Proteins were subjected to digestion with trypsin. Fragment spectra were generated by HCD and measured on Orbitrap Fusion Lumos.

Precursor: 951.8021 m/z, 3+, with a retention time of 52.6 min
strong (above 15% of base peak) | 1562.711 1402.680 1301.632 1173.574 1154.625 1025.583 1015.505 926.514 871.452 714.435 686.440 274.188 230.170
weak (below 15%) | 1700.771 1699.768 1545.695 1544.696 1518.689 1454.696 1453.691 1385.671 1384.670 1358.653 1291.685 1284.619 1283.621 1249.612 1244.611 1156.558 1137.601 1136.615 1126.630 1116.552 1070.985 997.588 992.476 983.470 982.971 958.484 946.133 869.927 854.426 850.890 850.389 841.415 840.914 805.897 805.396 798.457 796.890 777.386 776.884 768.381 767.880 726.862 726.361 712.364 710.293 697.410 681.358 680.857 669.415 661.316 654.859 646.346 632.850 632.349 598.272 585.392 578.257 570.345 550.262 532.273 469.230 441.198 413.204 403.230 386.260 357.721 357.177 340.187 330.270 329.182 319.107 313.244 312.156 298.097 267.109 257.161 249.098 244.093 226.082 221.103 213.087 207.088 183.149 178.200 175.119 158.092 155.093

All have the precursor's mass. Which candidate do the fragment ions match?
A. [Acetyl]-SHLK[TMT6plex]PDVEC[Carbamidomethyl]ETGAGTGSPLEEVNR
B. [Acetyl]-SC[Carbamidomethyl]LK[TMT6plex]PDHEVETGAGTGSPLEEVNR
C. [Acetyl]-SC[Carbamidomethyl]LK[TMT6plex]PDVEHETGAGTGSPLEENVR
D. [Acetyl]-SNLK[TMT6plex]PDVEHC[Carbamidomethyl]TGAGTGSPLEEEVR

Chosen: D ([Acetyl]-SNLK[TMT6plex]PDVEHC[Carbamidomethyl]TGAGTGSPLEEEVR).

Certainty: firm
Matched peaks: y1-NH3 = 158.092 | y1 = 175.119 | internal PD = 213.087 | b2-H2O = 226.082 | intact tag = 230.170 | b2 = 244.093 | internal EH-H2O = 249.098 | y2-NH3 = 257.161 | internal EH = 267.109 | y2 = 274.188 | internal HC[Carbamidomethyl] = 298.097 | internal PDV = 312.156 | internal C[Carbamidomethyl]TG = 319.107 | a3 = 329.182 | internal PLE = 340.187 | b3 = 357.177 | b4^2 = 357.721 | y3 = 403.230 | internal PDVE = 441.198 | internal PLEE = 469.230 | y4 = 532.273 | y10-NH3^2 = 550.262 | internal K[TMT6plex]PD = 570.345 | internal PDVEH = 578.257 | internal NLK[TMT6plex] = 585.392 | internal PLEEE = 598.272 | b9^2 = 646.346 | y5 = 661.316 | internal K[TMT6plex]PDV = 669.415 | a4 = 686.440 | b4-NH3 = 697.410 | b4 = 714.435 | b10^2 = 726.361 | b10^2+i = 726.862 | b11-H2O^2 = 767.880 | b11-H2O^2+i = 768.381 | b11^2 = 776.884 | b11^2+i = 777.386 | b12-NH3^2 = 796.890 | b12^2 = 805.396 | b12^2+i = 805.897 | b13^2 = 840.914 | b13^2+i = 841.415 | y16^2 = 850.389 | y16^2+i = 850.890 | y7-NH3 = 854.426 | y7 = 871.452 | b6 = 926.514 | parent-NH3^3 = 946.133 | y8 = 958.484 | b17-H2O^2 = 982.971 | b17-NH3^2 = 983.470 | a7 = 997.588 | y9 = 1015.505 | b7 = 1025.583 | y10 = 1116.552 | a8 = 1126.630 | b8-H2O = 1136.615 | b8-NH3 = 1137.601 | b8 = 1154.625 | y11-NH3 = 1156.558 | y11 = 1173.574 | y12 = 1244.611 | y13-H2O = 1283.621 | y13-H2O+i = 1284.619 | b9 = 1291.685 | y13 = 1301.632 | y14-H2O = 1384.670 | y14-H2O+i = 1385.671 | y14 = 1402.680 | y15-H2O = 1544.696 | y15-NH3 = 1545.695 | y15 = 1562.711 | y16 = 1699.768 | y16+i = 1700.771